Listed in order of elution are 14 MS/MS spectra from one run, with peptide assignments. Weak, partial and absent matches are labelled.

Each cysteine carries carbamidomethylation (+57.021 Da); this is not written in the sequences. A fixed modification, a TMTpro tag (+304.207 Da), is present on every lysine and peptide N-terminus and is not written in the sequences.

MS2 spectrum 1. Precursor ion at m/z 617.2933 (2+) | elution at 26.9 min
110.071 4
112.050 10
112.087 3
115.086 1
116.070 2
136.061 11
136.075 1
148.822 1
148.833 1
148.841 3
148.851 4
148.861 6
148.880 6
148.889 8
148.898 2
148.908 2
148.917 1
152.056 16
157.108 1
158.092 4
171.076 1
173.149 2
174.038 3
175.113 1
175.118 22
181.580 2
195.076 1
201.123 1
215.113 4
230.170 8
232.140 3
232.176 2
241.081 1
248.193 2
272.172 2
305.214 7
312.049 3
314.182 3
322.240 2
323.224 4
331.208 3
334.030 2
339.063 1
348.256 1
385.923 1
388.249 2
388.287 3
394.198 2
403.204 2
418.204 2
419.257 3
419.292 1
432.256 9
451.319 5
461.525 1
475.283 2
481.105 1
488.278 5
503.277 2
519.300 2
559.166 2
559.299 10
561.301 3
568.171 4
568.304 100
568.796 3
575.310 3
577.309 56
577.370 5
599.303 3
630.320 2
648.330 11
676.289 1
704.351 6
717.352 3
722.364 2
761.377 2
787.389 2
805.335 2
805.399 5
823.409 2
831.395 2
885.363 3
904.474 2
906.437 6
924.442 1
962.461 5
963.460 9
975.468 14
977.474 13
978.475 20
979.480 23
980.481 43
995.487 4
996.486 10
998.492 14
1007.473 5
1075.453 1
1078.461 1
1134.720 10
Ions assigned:
parent-H3PO4(2+): 568.304
y1: 175.118
y6: 648.330
y4: 432.256
tag ion: 305.214
b4-H3PO4: 704.351
b2-H3PO4: 488.278
b5-H3PO4: 805.399
y1-NH3: 158.092
y2-NH3: 215.113
y2: 232.140
imm R-NH3: 112.087
b5-H2O: 885.363
y3: 331.208
y7-H3PO4: 717.352
b3-H3PO4: 575.310
b1: 419.257
y3-NH3: 314.182
y5: 561.301
b6-H3PO4: 904.474
y6-H2O: 630.320
y1-H2O: 157.108
Top candidate: NS[Phospho]SETVGR (secure, 98%)
Error: -0.2 ppm
Residues whose order the peaks leave open: none

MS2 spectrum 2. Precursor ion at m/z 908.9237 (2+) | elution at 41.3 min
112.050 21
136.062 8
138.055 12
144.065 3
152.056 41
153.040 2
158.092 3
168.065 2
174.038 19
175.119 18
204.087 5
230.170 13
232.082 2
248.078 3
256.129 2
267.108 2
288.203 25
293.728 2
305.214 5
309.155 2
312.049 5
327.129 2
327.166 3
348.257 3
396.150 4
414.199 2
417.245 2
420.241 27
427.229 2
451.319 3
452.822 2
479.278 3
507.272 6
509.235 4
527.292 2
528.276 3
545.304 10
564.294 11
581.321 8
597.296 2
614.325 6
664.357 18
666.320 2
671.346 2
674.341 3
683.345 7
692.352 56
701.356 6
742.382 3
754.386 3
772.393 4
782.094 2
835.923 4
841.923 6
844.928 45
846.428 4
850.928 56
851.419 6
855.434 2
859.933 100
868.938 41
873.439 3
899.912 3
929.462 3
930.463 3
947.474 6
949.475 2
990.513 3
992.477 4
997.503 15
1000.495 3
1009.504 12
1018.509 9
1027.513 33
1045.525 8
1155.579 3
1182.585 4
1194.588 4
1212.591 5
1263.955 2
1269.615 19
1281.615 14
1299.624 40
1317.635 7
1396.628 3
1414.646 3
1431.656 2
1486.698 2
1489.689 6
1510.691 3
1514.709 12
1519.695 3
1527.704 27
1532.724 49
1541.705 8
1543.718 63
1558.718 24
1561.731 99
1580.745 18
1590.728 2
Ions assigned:
parent-H3PO4(2+): 859.933
b4: 692.352
y13-H3PO4: 1299.624
y10-H3PO4: 1027.513
b1: 420.241
y2: 288.203
a4: 664.357
y1: 175.119
b3: 564.294
y4: 545.304
b8: 1018.509
b7: 947.474
b2: 507.272
y6-H3PO4: 701.356
y5-H3PO4: 614.325
tag ion: 305.214
y12-H3PO4: 1212.591
b6: 846.428
int. PGTA: 327.166
b8-H2O: 1000.495
y11-H3PO4: 1155.579
b7-H2O M+1: 930.463
parent-H2O(2+): 899.912
a8: 990.513
a2: 479.278
y8-H3PO4: 873.439
b7-H2O: 929.462
b4-H2O: 674.341
y4-NH3: 528.276
y1-NH3: 158.092
y3: 417.245
b12-H3PO4: 1431.656
int. PGTAS: 414.199
int. PGT: 256.129
y4-H2O: 527.292
Top candidate: DSGQPGTASS[Phospho]QELR (probable, 90%) / DSGQPGTAS[Phospho]SQELR (outside chance, 5%)
Localization is not certain.
Error: +0.2 ppm
Residues whose order the peaks leave open: P5-G6, S9-S10

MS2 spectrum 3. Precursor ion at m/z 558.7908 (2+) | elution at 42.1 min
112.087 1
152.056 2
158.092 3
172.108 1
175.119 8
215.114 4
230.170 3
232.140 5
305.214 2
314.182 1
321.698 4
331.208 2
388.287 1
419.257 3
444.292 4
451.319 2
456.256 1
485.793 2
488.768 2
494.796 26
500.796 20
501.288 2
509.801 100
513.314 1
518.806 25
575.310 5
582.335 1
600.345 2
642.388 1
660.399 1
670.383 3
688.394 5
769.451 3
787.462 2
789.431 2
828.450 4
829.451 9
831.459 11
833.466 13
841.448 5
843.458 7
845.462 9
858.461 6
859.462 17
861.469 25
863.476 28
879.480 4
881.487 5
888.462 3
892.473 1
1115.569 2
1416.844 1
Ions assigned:
parent-H3PO4(2+): 509.801
y1: 175.119
b4-H3PO4: 688.394
y2: 232.140
b3-H3PO4: 575.310
y4: 444.292
y2-NH3: 215.114
b1: 419.257
y1-NH3: 158.092
b5-H3PO4: 787.462
tag ion: 305.214
y3: 331.208
y6-H3PO4: 600.345
imm R-NH3: 112.087
y3-NH3: 314.182
y5-H3PO4: 513.314
Top candidate: NSS[Phospho]LVGR (probable, 85%) / NS[Phospho]SLVGR (outside chance, 15%)
Localization is not certain.
Error: +0.9 ppm
Residues whose order the peaks leave open: S2-S3

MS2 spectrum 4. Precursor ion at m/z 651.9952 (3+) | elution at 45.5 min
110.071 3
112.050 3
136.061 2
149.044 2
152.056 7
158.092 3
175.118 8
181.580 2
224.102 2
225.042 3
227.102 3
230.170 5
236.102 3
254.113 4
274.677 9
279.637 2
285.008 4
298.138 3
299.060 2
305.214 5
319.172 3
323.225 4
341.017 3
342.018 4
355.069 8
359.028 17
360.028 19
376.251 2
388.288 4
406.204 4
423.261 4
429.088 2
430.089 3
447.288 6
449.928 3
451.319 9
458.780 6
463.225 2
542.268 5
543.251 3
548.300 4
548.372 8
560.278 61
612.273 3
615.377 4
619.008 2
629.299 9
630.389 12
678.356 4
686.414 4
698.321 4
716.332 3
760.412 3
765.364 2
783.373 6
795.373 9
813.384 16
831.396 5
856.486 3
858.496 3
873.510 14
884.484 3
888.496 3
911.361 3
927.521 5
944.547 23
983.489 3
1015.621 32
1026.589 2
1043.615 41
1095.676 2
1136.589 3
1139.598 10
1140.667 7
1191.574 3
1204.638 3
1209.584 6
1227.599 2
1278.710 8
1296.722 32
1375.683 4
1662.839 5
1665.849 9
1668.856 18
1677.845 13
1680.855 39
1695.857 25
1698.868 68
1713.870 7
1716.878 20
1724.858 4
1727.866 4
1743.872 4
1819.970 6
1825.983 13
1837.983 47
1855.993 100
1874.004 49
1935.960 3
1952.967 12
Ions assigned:
y6: 560.278
b7: 1043.615
b10-H3PO4: 1296.722
a7: 1015.621
b6: 944.547
y9-H3PO4: 813.384
b5: 873.510
b3-NH3: 630.389
y7-H3PO4: 629.299
b2(2+): 274.677
y1: 175.118
b8: 1140.667
y13-H3PO4: 1209.584
y6-H2O: 542.268
tag ion: 305.214
b6-NH3: 927.521
y4: 406.204
b5-NH3: 856.486
y9: 911.361
y3: 319.172
y6-NH3: 543.251
y11-H3PO4: 983.489
y8-H3PO4: 716.332
int. PEA: 298.138
y1-NH3: 158.092
b7-NH3: 1026.589
y5: 463.225
Top candidate: SRVPEAVPSS[Phospho]PGSGSR (probable, 95%)
Error: -0.2 ppm
Residues whose order the peaks leave open: S1-R2, V3-E5, S9-S10, G14-S15

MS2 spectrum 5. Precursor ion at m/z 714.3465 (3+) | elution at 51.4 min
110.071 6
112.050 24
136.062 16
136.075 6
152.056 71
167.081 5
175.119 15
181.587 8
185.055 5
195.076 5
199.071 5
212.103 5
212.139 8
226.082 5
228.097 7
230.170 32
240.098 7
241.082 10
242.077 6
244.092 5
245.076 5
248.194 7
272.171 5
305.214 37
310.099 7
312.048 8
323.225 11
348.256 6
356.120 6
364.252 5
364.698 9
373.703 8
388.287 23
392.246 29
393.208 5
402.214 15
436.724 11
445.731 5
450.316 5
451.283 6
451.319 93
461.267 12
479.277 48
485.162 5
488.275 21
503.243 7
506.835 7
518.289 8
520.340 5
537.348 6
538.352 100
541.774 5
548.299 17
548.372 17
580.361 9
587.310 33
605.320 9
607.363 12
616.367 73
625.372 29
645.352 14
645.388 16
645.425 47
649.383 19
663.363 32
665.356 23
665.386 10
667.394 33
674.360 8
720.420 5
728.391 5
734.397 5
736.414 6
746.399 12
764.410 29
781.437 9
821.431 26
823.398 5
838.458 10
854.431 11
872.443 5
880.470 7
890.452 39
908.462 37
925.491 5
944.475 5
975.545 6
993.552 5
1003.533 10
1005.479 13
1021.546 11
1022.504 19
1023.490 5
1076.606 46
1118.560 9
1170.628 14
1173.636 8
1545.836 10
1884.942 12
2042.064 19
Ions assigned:
y2: 538.352
y1: 451.319
b2: 479.277
b7-H3PO4: 890.452
y6-NH3: 908.462
tag ion: 305.214
y3: 667.394
b4: 663.363
b1: 392.246
y4-NH3: 764.410
y5-NH3: 821.431
y7-H2O: 1022.504
y3-H2O: 649.383
b4-H2O: 645.352
b5-H3PO4: 746.399
b2-H2O: 461.267
y5: 838.458
b8-H3PO4: 1003.533
y4: 781.437
b9-H3PO4: 1118.560
a2: 451.283
y7-NH3: 1023.490
y2-H2O: 520.340
y6: 925.491
a1: 364.252
Top candidate: SSPST[Phospho]GSLDSGNESK (uncertain, 55%) / SSPSTGSLDS[Phospho]GNESK (outside chance, 20%) / SSPSTGS[Phospho]LDSGNESK (outside chance, 15%) / SSPS[Phospho]TGSLDSGNESK (outside chance, 5%)
Localization is not certain.

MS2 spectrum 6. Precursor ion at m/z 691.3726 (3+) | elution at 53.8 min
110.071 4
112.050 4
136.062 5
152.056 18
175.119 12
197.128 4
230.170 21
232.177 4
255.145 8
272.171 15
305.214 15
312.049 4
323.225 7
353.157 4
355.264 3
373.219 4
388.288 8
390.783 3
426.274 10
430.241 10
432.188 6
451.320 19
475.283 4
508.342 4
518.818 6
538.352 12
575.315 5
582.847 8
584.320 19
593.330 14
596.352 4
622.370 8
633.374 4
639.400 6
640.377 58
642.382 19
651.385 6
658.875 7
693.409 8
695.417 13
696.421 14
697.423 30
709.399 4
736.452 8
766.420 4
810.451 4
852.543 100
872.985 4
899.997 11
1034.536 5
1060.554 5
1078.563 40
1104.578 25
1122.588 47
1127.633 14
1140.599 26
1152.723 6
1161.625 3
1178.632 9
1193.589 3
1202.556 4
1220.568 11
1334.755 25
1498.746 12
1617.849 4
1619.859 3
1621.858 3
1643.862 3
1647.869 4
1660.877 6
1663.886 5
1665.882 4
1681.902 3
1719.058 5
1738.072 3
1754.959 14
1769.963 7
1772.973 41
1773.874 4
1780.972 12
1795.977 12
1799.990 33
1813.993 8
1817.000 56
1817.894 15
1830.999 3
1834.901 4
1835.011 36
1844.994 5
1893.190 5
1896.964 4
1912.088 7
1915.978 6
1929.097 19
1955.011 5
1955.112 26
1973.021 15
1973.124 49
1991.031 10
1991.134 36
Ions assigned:
b2: 852.543
y6: 640.377
y11-H3PO4: 1122.588
b7-H3PO4: 1334.755
y2: 272.171
tag ion: 305.214
y1: 175.119
y11: 1220.568
y4: 430.241
y2-NH3: 255.145
y6-H2O: 622.370
b5(2+): 582.847
b4(2+): 518.818
b6(2+): 633.374
y8-H3PO4: 810.451
y11-H2O: 1202.556
y3: 373.219
y7-H3PO4: 709.399
Top candidate: KDPSQTS[Phospho]PLGTPR (secure, 98%)
Error: -0.0 ppm
Residues whose order the peaks leave open: K1-D2, P3-S4, P8-L9

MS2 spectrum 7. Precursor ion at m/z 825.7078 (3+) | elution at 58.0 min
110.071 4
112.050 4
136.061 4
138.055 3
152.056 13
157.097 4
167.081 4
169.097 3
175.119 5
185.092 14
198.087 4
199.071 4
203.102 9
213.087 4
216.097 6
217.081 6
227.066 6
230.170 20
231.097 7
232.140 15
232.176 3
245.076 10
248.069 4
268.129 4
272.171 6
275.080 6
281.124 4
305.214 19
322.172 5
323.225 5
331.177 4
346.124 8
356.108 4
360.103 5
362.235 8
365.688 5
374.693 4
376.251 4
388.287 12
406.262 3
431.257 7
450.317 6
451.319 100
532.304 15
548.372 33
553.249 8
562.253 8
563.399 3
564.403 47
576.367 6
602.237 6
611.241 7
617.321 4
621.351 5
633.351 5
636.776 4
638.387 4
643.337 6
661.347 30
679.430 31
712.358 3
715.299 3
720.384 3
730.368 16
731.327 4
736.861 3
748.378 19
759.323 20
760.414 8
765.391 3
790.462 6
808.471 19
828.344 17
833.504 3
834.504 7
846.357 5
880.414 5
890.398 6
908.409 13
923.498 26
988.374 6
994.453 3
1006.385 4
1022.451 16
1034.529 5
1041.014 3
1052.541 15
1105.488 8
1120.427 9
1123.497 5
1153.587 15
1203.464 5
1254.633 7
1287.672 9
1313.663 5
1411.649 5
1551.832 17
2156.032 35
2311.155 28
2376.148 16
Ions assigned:
y1: 451.319
y2: 564.403
y3: 679.430
b4-H3PO4: 661.347
y5: 923.498
b4: 759.323
tag ion: 305.214
b5-H3PO4: 748.378
y4: 808.471
b5-H2O: 828.344
b7-H3PO4: 1022.451
y7: 1153.587
b3-H3PO4: 532.304
y6: 1052.541
int. TT-H2O: 185.092
b6-H3PO4: 908.409
int. ED: 245.076
b7: 1120.427
int. TT: 203.102
b1: 362.235
int. TED: 346.124
int. TE: 231.097
b2-H3PO4: 431.257
y8: 1254.633
b6-H2O: 988.374
int. ED-H2O: 227.066
int. CN: 275.080
int. ES: 217.081
int. NT: 216.097
y4-H2O: 790.462
b8-H3PO4: 1123.497
int. DED: 360.103
b8-H2O: 1203.464
b5: 846.357
y6-H2O: 1034.529
int. ES-H2O: 199.071
a4: 731.327
int. TE-H2O: 213.087
int. SC: 248.069
int. NT-H2O: 198.087
b6: 1006.385
Top candidate: GS[Phospho]TESCNTTTEDEDLK (probable, 85%) / GST[Phospho]ESCNTTTEDEDLK (outside chance, 15%)
Localization is not certain.
Error: -0.0 ppm
Residues whose order the peaks leave open: S2-E4

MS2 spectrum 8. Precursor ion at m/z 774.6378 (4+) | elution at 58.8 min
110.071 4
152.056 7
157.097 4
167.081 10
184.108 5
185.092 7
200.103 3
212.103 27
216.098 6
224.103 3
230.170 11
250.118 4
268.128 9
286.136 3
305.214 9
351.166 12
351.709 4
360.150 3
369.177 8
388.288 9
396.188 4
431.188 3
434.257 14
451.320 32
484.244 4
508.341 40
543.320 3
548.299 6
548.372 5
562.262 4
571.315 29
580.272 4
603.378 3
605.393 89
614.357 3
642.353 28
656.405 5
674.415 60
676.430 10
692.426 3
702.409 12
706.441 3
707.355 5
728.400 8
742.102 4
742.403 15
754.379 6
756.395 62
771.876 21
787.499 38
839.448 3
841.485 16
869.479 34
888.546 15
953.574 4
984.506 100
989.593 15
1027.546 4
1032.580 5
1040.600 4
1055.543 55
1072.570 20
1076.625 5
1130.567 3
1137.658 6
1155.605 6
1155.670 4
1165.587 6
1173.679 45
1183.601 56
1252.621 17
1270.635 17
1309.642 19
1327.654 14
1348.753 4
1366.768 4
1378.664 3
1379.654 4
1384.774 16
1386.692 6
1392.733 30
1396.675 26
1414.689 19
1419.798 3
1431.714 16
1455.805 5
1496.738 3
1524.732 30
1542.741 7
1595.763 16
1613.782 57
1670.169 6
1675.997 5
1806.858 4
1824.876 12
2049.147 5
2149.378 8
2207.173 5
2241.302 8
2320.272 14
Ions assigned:
b6: 984.506
y3: 605.393
b4: 756.395
y4-H3PO4: 674.415
b13: 1613.782
b8: 1183.601
b7: 1055.543
y9-H3PO4: 1173.679
y2: 508.341
y5-H3PO4: 787.499
b5: 869.479
y1: 451.320
b12-H2O: 1524.732
b2: 571.315
b3: 642.353
int. PN: 212.103
b11-H2O: 1396.675
b12(2+): 771.876
b11: 1414.689
b10-H2O: 1309.642
b9-H2O: 1252.621
b9: 1270.635
a5: 841.485
b13-H2O: 1595.763
y11-H3PO4: 1384.774
y6-H3PO4: 888.546
y7-H3PO4: 989.593
b1: 434.257
b10: 1327.654
b15: 1824.876
int. PS-H2O: 167.081
tag ion: 305.214
a4: 728.400
int. PS: 185.092
b12: 1542.741
b8-H2O: 1165.587
a11: 1386.692
y4-H2O: 754.379
a8: 1155.605
int. QS: 216.098
int. PN-CO: 184.108
y8-H3PO4: 1076.625
y12-H3PO4: 1455.805
int. PS-CO: 157.097
a7: 1027.546
b15-H2O: 1806.858
b6-NH3(2+): 484.244
imm H: 110.071
int. PNPS: 396.188
int. QSGS: 360.150
int. AQ: 200.103
a2: 543.320
a3: 614.357
Top candidate: EHANIDAQSGSQAPNPSTTIS[Phospho]PGK (secure, 99%)
Error: +0.1 ppm
Residues whose order the peaks leave open: P14-N15, P16-S21

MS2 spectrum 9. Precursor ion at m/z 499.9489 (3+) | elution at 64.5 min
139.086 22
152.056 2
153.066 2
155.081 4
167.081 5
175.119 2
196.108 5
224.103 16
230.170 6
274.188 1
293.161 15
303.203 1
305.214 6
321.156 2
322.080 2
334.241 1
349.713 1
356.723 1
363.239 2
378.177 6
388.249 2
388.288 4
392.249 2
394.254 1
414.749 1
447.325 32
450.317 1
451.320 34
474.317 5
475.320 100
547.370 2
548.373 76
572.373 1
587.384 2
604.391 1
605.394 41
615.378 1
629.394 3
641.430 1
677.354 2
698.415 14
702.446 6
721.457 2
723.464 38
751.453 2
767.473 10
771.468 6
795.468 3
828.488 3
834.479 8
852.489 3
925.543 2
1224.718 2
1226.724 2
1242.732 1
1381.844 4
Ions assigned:
b2: 475.320
y2: 548.373
y3: 605.394
y1: 451.320
a2: 447.325
b5-H3PO4: 698.415
y5-H3PO4: 771.468
tag ion: 305.214
y4: 702.446
int. PG: 155.081
y6-H3PO4: 828.488
b4: 629.394
b6-H3PO4: 795.468
b7-H3PO4: 852.489
y7-H3PO4: 925.543
y3-H2O: 587.384
int. PGS[Phospho]: 322.080
y3(2+): 303.203
b3: 572.373
a1: 334.241
y6-H3PO4(2+): 414.749
Top candidate: GIPGS[Phospho]PGPK (secure, 99%)
Error: -0.0 ppm
Residues whose order the peaks leave open: G1-I2

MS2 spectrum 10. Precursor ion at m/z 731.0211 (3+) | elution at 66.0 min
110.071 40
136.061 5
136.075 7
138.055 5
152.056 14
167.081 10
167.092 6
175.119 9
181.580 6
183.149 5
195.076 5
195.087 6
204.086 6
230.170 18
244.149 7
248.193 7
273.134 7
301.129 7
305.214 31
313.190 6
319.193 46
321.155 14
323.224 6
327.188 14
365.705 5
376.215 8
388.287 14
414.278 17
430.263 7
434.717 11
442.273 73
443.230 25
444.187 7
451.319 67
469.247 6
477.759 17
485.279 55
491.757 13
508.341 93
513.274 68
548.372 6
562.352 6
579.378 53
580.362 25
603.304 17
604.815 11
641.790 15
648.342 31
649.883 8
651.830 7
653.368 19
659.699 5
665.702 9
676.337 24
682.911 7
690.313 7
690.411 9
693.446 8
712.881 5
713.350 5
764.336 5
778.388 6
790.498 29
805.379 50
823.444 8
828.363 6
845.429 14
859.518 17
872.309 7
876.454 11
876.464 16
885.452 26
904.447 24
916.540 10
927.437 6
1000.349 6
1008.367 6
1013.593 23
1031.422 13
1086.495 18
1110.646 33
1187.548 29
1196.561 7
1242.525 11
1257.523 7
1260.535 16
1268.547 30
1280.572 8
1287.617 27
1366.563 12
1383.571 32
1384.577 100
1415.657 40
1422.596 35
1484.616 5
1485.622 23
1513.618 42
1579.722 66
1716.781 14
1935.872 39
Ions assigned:
b1: 442.273
y1: 451.319
imm H: 110.071
y8-H3PO4: 1110.646
tag ion: 305.214
y4: 790.498
b5-H3PO4: 885.452
y2: 580.362
b5-H3PO4(2+): 443.230
y7-H3PO4: 1013.593
b3: 653.368
a1: 414.278
y5-H3PO4: 859.518
b3(2+): 327.188
b6-H3PO4(2+): 491.757
y8(2+): 604.815
y6-H3PO4: 916.540
y3: 693.446
y5-H3PO4(2+): 430.263
imm Y: 136.075
y2-H2O: 562.352
Top candidate: HPNYS[Phospho]PPGS[Phospho]PIEK (secure, 99%)
Error: +0.3 ppm
Residues whose order the peaks leave open: P2-N3, Y4-S5, P6-S9

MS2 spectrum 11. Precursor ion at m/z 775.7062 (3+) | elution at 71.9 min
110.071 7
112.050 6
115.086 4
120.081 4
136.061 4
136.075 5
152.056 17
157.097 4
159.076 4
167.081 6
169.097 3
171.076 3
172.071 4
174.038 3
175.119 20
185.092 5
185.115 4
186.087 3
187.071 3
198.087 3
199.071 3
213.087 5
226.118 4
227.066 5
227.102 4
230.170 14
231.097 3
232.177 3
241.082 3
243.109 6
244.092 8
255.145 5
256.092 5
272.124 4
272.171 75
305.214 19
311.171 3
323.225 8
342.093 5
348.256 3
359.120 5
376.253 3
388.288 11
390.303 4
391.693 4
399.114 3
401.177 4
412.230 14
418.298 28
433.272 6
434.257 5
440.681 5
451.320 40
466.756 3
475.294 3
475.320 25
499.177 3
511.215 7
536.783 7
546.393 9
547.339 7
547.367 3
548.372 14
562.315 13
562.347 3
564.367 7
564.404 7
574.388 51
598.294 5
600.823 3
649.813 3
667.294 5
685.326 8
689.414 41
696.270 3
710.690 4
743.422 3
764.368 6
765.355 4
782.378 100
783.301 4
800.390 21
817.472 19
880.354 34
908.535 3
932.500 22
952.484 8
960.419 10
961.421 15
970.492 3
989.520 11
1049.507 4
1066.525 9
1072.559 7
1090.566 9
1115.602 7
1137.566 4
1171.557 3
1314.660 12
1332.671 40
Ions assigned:
y8-H3PO4: 782.378
y2: 272.171
b3: 574.388
b4: 689.414
b11: 1332.671
y8: 880.354
b1: 418.298
b2: 475.320
b6: 932.500
y1: 175.119
b5: 817.472
tag ion: 305.214
y4-H3PO4: 412.230
b11-H2O: 1314.660
b7: 989.520
b8: 1090.566
y11-H3PO4: 1066.525
a3: 546.393
y10-H3PO4: 952.484
y7-H3PO4: 685.326
int. DQ: 244.092
b8-H2O: 1072.559
int. PS-H2O: 167.081
int. ANG: 243.109
int. PS: 185.092
y8(2+): 440.681
y2-NH3: 255.145
y6-H3PO4: 598.294
int. DQD: 359.120
a1: 390.303
int. GVD: 272.124
y7: 783.301
int. NG: 172.071
y8-H3PO4(2+): 391.693
int. GT: 159.076
int. GV: 157.097
y12-H3PO4: 1137.566
y6: 696.270
int. AN: 186.087
int. GE: 187.071
Top candidate: LGVDQDGTANGLPSGEGT[Phospho]PR (secure, 99%)
Error: -0.1 ppm
Residues whose order the peaks leave open: A9-G11, G15-T18

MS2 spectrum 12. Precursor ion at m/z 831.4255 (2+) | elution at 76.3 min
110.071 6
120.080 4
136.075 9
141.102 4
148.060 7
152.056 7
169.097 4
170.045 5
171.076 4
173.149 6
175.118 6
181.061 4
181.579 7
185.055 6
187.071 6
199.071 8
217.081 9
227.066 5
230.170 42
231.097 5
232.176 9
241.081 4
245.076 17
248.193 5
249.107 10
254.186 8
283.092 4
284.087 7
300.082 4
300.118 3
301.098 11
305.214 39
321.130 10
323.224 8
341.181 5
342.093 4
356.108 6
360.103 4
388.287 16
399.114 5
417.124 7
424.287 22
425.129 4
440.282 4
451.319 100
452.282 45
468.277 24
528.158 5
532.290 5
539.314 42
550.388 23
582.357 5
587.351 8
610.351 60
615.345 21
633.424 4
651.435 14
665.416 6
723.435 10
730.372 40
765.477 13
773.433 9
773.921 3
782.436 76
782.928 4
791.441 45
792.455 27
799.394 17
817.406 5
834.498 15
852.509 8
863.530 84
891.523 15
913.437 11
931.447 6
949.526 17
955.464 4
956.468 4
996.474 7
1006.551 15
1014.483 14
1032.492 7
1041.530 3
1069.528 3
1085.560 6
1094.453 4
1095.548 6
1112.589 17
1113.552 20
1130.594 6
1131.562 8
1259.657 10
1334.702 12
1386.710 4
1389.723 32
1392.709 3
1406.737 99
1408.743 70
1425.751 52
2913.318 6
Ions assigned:
y1: 451.319
parent-H3PO4(2+): 782.436
b1: 452.282
b3: 730.372
tag ion: 305.214
y2: 550.388
a1: 424.287
b2: 615.345
b7-H3PO4: 1113.552
b4-H3PO4: 799.394
y6-H3PO4: 949.526
y7-H3PO4: 1112.589
y5-H3PO4: 834.498
y3: 651.435
b6-H3PO4: 1014.483
y4: 765.477
b5-H3PO4: 913.437
imm Y: 136.075
a2: 587.351
imm F: 120.080
b6-H2O: 1094.453
y3-H2O: 633.424
Top candidate: FYDS[Phospho]NTVK (secure, 98%)
Error: +0.3 ppm
Residues whose order the peaks leave open: none

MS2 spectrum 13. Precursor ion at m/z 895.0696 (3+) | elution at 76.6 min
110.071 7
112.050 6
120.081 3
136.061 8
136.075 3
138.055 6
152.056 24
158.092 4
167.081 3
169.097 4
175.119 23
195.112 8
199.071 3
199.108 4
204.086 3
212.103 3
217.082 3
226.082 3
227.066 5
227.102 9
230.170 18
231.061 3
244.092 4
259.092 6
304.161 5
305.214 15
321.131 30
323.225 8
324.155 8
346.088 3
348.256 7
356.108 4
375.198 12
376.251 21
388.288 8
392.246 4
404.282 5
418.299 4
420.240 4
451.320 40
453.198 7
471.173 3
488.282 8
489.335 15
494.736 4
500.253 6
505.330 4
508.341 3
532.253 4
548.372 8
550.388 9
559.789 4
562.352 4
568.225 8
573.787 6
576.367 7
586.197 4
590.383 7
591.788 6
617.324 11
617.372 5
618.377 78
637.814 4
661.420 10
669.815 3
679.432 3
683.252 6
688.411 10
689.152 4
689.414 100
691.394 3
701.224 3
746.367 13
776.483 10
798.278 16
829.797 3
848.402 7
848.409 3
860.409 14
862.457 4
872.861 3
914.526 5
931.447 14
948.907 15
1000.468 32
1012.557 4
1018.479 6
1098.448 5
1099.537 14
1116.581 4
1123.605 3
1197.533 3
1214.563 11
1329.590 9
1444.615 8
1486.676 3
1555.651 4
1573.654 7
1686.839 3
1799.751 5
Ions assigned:
b4: 689.414
b3: 618.377
y9-H3PO4: 1000.468
y1: 175.119
b1: 376.251
b2: 489.335
tag ion: 305.214
y17-H3PO4(2+): 948.907
y10-H3PO4: 1099.537
y8: 931.447
y7: 860.409
y6: 746.367
y3: 375.198
y11-H3PO4: 1214.563
y5: 617.324
a4: 661.420
y12-H3PO4: 1329.590
int. PE: 227.102
int. PP: 195.112
y13-H3PO4: 1444.615
int. PPEED: 568.225
y4: 488.282
int. PPE: 324.155
int. PPEE: 453.198
a1: 348.256
y14-H3PO4: 1573.654
a3: 590.383
int. EE: 259.092
int. PPEEDD: 683.252
y16-H3PO4: 1799.751
y9: 1098.448
y2: 304.161
int. PE-CO: 199.108
b7: 1012.557
int. PEEDD: 586.197
int. AP: 169.097
y1-NH3: 158.092
int. NE: 244.092
int. PEEDDD: 701.224
b11: 1486.676
int. PEED: 471.173
int. DD: 231.061
int. DDD: 346.088
int. NE-H2O: 226.082
Top candidate: ALEAPPEEDDDVS[Phospho]ANEELAER (secure, 99%)
Error: -0.0 ppm
Residues whose order the peaks leave open: P5-E7, E8-D11

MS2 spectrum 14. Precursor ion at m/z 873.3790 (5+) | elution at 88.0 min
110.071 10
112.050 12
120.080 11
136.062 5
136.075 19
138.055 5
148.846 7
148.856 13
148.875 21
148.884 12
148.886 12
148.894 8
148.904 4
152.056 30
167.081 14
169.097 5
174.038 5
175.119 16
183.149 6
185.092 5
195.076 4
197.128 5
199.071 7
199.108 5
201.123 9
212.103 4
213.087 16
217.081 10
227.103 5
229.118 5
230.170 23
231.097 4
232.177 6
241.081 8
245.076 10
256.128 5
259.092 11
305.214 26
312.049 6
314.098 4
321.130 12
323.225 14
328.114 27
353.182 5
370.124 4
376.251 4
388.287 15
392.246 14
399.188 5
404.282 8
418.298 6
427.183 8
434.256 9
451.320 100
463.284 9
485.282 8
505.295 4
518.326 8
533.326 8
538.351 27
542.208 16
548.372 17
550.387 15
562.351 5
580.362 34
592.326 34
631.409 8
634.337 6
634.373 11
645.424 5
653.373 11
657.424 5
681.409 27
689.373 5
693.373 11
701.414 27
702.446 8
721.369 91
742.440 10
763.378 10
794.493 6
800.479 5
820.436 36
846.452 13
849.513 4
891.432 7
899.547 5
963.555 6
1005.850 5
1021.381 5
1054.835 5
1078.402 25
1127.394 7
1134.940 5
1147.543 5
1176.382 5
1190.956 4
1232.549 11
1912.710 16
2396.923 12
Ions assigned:
y1: 451.320
b4: 721.369
b5: 820.436
b3: 592.326
y2: 580.362
int. PDD: 328.114
y3: 681.409
tag ion: 305.214
imm Y: 136.075
int. PDDVD: 542.208
b1: 392.246
a4: 693.373
b2: 463.284
int. VPDD: 427.183
y4: 794.493
b8: 1147.543
y2-H2O: 562.351
Top candidate: SAEEVPDDVDMEGNKES[Phospho]DDS[Phospho]DEEYDLTEK (uncertain, 40%) / SAEEVPDDVDMEGNKESDDS[Phospho]DEEY[Phospho]DLTEK (outside chance, 25%) / SAEEVPDDVDMEGNKES[Phospho]DDSDEEY[Phospho]DLTEK (outside chance, 25%)
Localization is not certain.

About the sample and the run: Derived from Mus musculus. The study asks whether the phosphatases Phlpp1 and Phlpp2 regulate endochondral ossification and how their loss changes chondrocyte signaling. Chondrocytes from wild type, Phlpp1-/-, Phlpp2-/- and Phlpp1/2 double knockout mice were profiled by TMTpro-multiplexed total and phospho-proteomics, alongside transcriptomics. Enzyme: trypsin. Instrument | Orbitrap Fusion Lumos.